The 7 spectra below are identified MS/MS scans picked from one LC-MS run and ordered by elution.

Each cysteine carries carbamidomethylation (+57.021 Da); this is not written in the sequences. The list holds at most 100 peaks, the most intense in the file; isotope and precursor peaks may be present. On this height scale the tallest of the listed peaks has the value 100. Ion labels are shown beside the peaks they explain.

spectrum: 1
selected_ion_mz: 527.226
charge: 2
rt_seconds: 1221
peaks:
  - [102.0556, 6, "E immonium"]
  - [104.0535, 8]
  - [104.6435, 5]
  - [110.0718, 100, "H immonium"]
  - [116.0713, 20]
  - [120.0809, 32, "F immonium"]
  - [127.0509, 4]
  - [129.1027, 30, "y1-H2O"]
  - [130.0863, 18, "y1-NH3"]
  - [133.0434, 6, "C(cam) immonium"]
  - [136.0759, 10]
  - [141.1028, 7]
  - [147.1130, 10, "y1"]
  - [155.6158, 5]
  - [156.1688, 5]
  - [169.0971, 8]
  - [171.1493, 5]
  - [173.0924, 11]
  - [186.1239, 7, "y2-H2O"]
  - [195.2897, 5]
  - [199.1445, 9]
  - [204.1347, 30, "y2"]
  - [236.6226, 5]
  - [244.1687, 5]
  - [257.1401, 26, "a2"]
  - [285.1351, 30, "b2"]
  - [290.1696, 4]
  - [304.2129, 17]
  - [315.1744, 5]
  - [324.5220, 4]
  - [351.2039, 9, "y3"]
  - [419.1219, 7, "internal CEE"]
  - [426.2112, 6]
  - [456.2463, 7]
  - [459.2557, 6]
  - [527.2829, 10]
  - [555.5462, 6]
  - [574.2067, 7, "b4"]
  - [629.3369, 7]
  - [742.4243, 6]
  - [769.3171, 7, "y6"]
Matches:
  HFCEEFGK (very high, 99%)
Elemental formula: C47H64N12O14S
Species: Homo sapiens

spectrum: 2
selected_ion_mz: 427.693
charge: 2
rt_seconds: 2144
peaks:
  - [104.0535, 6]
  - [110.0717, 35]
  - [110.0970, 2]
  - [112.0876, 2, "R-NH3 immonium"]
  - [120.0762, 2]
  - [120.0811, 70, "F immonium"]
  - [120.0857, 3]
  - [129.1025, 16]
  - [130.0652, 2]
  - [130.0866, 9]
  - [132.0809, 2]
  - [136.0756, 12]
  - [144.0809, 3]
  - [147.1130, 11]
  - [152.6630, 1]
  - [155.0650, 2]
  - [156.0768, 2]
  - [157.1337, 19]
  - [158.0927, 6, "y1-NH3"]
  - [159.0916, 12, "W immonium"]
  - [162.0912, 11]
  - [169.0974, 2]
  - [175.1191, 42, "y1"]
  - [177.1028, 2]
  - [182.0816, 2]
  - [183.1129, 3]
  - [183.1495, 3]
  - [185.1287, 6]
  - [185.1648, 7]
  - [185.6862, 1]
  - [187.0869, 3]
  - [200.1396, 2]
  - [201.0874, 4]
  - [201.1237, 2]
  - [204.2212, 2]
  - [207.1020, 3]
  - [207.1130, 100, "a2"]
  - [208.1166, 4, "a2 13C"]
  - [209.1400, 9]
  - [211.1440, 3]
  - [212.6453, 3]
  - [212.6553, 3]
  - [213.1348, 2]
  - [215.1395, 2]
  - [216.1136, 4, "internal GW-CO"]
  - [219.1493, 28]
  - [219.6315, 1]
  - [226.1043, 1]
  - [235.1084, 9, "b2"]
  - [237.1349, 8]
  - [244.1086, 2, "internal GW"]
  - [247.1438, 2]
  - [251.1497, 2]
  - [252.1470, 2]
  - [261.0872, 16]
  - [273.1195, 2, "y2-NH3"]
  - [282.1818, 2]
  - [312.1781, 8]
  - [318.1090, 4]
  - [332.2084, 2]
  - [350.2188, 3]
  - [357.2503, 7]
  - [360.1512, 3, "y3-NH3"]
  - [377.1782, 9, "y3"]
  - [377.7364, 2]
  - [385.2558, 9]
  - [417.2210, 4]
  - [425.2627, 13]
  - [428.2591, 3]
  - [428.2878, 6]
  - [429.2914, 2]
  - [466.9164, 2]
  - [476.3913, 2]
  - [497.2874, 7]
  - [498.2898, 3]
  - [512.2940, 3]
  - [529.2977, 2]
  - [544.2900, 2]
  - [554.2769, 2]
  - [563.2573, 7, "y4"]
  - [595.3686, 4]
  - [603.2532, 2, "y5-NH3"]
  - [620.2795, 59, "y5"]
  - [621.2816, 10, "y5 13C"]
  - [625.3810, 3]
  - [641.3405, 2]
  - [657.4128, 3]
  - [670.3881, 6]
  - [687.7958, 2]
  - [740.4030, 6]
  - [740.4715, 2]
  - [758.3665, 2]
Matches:
  SFGWSDR (high, 90%)
Elemental formula: C38H51N11O12

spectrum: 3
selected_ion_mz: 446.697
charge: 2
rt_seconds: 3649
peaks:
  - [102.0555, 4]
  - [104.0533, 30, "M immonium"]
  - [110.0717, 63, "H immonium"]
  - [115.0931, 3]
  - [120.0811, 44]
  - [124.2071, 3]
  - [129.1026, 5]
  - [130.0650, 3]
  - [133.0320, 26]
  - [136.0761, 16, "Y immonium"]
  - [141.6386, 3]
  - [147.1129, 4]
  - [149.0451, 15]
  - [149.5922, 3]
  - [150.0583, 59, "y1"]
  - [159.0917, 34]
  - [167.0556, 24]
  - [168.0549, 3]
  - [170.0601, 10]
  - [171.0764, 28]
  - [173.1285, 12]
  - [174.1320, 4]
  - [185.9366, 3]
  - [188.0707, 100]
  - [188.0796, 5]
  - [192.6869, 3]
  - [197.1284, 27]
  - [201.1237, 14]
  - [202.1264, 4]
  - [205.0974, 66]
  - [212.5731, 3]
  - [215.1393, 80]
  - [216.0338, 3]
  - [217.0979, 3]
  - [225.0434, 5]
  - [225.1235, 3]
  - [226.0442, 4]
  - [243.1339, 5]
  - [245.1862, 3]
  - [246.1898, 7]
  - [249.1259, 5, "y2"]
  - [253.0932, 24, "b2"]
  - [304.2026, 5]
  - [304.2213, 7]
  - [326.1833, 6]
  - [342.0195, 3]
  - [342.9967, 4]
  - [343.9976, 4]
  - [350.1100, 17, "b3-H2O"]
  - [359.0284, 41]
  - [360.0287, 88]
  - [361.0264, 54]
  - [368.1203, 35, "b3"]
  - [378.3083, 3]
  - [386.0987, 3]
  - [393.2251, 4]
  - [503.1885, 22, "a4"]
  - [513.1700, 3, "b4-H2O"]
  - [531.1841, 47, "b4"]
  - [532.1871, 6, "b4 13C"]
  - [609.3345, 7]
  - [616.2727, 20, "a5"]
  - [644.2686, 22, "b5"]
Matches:
  HDDYLVM (high, 95%)
Elemental formula: C39H57N9O13S
Species: Homo sapiens

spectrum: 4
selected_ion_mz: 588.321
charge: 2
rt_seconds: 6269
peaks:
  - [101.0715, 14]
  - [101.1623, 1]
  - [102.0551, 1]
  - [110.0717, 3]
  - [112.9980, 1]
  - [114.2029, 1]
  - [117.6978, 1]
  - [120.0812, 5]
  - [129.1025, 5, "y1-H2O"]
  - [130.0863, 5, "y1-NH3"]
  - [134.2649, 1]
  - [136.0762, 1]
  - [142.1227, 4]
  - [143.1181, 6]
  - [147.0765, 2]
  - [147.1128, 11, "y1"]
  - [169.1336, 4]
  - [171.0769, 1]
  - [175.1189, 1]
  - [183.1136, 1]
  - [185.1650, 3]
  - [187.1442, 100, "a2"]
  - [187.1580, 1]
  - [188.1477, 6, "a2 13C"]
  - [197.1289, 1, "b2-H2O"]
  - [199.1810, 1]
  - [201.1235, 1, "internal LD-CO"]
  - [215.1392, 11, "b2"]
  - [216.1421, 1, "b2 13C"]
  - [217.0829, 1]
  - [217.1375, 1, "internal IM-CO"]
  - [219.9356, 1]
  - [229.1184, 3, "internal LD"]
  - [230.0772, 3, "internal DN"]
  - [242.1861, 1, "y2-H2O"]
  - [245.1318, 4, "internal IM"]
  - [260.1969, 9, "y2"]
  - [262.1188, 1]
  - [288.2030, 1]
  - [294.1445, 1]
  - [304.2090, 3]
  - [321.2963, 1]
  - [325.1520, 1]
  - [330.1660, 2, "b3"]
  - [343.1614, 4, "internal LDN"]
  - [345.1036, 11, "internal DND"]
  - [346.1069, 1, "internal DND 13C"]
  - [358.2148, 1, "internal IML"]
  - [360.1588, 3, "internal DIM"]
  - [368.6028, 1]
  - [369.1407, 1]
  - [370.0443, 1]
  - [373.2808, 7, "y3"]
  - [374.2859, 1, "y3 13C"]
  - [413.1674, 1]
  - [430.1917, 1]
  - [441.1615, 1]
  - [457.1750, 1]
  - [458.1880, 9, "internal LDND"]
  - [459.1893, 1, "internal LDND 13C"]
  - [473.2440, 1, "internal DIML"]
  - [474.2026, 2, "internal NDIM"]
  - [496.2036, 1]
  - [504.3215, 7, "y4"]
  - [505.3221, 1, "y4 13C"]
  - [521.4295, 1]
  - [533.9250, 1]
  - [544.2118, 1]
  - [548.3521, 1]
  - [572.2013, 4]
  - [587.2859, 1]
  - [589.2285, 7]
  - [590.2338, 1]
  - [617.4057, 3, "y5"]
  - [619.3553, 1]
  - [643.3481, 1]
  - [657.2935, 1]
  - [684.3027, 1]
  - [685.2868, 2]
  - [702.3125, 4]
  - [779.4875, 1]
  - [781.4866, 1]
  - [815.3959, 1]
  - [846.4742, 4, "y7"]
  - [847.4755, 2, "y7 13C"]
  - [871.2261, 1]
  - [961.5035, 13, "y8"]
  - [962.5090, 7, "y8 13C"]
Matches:
  TLDNDIMLIK (very high, 99%)
Elemental formula: C51H90N12O17S

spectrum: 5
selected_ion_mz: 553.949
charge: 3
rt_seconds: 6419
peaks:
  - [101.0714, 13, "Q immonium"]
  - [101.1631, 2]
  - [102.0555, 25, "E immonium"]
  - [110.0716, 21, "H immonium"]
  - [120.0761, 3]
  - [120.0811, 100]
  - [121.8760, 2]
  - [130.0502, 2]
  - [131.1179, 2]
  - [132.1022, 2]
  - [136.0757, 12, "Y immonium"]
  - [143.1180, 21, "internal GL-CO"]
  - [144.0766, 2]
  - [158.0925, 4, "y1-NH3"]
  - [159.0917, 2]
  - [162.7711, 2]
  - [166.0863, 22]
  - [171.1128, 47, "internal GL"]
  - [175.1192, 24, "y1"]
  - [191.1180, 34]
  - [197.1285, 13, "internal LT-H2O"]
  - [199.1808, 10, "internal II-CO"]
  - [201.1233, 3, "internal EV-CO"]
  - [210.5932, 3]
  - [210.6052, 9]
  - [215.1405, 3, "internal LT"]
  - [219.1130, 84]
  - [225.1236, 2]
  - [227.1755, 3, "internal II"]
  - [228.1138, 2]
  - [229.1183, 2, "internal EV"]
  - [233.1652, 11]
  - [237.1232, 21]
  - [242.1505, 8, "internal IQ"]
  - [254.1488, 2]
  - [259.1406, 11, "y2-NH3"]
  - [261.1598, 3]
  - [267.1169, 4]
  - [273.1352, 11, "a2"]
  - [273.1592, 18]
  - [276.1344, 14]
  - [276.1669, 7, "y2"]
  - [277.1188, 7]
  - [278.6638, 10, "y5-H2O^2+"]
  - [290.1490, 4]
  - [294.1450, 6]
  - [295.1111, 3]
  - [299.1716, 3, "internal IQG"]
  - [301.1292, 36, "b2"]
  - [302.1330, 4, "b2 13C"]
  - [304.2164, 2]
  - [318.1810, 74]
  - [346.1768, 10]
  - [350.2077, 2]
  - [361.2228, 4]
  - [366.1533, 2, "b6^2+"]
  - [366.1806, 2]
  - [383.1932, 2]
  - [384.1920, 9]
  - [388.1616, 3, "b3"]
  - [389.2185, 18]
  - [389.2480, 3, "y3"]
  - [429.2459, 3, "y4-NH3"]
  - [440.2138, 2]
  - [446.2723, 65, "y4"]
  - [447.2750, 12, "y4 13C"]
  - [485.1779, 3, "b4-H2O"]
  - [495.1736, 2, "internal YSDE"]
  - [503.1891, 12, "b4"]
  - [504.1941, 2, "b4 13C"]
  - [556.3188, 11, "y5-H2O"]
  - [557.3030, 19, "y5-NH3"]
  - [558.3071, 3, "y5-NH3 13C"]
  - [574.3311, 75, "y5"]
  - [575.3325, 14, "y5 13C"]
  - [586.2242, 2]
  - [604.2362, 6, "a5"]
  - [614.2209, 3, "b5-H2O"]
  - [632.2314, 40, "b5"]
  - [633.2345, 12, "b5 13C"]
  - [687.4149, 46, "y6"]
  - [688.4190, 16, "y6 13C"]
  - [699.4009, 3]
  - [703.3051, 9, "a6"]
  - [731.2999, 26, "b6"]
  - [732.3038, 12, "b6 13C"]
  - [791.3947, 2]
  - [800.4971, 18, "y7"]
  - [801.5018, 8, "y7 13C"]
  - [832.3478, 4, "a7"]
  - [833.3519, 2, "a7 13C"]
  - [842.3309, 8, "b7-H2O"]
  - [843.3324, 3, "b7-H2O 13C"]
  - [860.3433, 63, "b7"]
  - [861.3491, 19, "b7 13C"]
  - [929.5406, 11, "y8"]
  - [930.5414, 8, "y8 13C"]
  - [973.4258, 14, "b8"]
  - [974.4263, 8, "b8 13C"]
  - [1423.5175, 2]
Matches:
  HYSDEVEIIQGLTR (very high, 99%)
Elemental formula: C72H114N20O25
Species: Homo sapiens

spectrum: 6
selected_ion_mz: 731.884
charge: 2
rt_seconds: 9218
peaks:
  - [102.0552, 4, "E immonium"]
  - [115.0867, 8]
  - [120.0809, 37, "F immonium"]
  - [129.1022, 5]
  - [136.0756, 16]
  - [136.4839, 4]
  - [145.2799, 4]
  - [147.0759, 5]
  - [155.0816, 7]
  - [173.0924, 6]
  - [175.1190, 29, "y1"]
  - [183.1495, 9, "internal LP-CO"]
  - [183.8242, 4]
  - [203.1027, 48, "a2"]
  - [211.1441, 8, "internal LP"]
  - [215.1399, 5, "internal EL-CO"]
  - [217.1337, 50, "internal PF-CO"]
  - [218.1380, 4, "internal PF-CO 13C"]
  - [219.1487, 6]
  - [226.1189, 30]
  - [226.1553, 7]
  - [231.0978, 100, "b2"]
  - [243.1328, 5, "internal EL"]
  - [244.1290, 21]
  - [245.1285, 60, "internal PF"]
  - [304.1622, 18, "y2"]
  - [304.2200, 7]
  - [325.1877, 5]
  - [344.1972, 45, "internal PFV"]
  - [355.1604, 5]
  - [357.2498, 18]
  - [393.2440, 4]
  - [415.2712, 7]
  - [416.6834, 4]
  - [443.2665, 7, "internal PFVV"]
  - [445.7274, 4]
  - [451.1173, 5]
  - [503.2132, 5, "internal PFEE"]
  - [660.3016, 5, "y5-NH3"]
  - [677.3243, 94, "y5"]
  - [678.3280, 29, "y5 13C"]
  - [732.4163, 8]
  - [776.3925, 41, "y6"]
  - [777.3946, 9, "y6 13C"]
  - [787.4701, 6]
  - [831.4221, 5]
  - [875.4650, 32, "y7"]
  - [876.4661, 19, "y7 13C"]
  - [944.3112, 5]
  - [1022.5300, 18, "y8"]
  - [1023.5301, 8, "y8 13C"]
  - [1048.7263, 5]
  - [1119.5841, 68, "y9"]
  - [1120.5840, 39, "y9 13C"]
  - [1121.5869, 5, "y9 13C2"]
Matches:
  TELPFVVPFEER (very high, 99%)
Elemental formula: C69H103N15O20
Species: Homo sapiens

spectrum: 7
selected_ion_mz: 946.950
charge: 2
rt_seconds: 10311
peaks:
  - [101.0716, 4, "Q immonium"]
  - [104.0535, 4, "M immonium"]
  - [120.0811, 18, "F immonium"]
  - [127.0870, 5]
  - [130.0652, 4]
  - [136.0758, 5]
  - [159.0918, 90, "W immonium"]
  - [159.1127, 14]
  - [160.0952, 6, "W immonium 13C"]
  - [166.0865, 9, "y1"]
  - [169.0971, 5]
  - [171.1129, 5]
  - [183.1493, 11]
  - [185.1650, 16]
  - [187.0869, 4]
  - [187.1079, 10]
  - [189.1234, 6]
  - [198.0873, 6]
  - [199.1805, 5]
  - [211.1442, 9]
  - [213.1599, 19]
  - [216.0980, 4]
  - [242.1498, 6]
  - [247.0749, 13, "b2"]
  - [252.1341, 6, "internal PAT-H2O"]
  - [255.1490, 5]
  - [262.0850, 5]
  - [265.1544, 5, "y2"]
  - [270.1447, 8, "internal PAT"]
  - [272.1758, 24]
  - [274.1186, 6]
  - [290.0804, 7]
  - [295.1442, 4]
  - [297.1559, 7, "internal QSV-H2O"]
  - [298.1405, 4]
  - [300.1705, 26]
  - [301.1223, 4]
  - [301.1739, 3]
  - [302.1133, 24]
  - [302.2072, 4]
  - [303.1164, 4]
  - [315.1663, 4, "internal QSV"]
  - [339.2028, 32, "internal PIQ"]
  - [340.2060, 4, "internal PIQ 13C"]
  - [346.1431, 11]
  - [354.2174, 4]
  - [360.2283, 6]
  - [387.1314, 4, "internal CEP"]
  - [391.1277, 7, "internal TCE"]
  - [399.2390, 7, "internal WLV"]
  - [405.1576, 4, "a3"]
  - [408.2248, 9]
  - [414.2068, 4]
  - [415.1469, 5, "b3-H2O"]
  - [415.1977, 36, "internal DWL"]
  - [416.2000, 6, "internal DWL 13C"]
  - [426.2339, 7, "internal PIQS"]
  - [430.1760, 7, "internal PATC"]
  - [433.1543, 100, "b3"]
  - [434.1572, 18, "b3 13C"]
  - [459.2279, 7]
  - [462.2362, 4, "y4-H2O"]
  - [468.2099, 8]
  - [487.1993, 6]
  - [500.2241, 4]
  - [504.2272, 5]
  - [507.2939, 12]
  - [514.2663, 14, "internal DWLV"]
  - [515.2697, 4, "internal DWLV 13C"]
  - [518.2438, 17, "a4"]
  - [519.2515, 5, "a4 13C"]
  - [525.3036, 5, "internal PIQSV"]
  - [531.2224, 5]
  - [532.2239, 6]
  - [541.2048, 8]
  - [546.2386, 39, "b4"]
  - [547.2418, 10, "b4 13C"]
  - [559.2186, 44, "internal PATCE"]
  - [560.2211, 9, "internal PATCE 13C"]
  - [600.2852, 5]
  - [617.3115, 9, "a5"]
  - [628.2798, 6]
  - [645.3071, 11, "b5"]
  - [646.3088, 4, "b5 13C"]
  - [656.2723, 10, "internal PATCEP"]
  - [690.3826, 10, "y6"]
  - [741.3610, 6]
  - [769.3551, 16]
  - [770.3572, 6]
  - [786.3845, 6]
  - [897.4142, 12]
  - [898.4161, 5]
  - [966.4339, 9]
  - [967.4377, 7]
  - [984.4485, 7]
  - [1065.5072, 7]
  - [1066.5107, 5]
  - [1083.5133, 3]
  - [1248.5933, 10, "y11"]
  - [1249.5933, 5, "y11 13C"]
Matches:
  MDWLVPATCEPIQSVF (very high, 99%)
Elemental formula: C86H129N19O25S2
Species: Homo sapiens

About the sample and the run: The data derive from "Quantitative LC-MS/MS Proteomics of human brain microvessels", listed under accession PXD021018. The sample material stems from Homo sapiens. Conditions of this sample: material: brain microvessels; extract: tryptic peptides (FASP). Proteins were cut into peptides with trypsin. Fragment spectra were generated by HCD and measured on Q Exactive HF.